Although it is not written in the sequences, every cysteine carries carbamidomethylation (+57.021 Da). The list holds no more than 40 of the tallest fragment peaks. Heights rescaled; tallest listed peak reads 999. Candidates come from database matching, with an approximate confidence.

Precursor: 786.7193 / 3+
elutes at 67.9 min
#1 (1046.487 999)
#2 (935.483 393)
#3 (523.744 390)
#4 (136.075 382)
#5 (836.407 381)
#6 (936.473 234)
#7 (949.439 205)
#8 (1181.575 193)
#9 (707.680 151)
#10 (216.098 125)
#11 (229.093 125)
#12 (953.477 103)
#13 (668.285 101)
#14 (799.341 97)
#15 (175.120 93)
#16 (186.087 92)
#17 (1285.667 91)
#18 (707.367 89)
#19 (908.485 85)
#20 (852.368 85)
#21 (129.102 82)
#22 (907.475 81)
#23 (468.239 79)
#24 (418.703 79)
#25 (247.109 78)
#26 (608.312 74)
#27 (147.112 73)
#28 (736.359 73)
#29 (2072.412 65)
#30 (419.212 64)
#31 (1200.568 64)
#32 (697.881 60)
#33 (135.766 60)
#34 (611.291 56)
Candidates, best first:
1) (+43.01)-GQPREPQVYTLPPSQEEMTK [40%]
Observed mass: 2357.136 Da
Peak labels:
ion	m/z
y1-H2O	129.102
imm(Y)	136.075
y1	147.112
SQ internal	216.098
b2	229.093
b7²⁺	418.703
b8²⁺	468.239
y9²⁺	523.744
PREPQ internal	608.312
b5	611.291
PPSQEE internal	668.285
b7	836.407
y7	852.368
a8	907.475
a8 M+1	908.485
b8	935.483
y8	949.439
y9	1046.487
b10-H2O	1181.575

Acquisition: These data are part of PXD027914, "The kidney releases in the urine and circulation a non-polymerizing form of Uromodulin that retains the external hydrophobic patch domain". Sample: Homo sapiens. Conditions of this sample: material: urine; method: Orbitrap Exploris 480, FAIMS 3 compensation voltages, 180 min gradient. Proteins were digested with trypsin. Fragment ions were generated by HCD.